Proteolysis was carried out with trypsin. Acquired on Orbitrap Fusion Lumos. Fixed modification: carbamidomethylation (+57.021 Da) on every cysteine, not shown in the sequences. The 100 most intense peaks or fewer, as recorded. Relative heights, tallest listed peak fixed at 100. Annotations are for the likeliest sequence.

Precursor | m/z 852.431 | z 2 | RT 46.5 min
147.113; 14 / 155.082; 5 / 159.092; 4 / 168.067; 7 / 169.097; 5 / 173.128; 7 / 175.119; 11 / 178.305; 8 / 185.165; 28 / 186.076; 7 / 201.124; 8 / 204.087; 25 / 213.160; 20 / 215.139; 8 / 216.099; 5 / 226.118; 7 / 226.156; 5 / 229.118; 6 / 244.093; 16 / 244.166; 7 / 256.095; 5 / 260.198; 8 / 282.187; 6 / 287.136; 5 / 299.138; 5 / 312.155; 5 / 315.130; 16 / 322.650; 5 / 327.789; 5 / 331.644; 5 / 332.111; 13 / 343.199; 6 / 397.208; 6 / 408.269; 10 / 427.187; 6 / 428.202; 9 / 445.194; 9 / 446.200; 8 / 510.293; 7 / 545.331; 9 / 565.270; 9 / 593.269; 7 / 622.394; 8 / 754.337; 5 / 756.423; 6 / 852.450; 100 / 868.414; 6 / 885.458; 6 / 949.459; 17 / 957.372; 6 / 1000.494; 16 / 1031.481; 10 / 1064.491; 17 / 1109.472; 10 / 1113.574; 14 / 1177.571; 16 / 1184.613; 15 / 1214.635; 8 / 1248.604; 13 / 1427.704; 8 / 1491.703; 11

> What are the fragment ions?
147.113	y(1)
260.198	y(2)
545.331	y(5)
949.459	y(8)
1064.491	y(9)
1177.571	y(10)
1248.604	y(11)
1491.703	y(13)
213.160	b(2)
1031.481	b(9)
756.423	y(7)-CH4SO
1000.494	y(9)-CH4SO
1113.574	y(10)-CH4SO
1184.613	y(11)-CH4SO
1427.704	y(13)-CH4SO
185.165	a(2)
315.130	internal DQA

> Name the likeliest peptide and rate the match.
1) VLDQALDEM[+15.9949]QGDLIK (prob. 99%)

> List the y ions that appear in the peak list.
y1, y2, y5, y8, y9, y10, y11 and y13.

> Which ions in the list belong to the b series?
b2 and b9.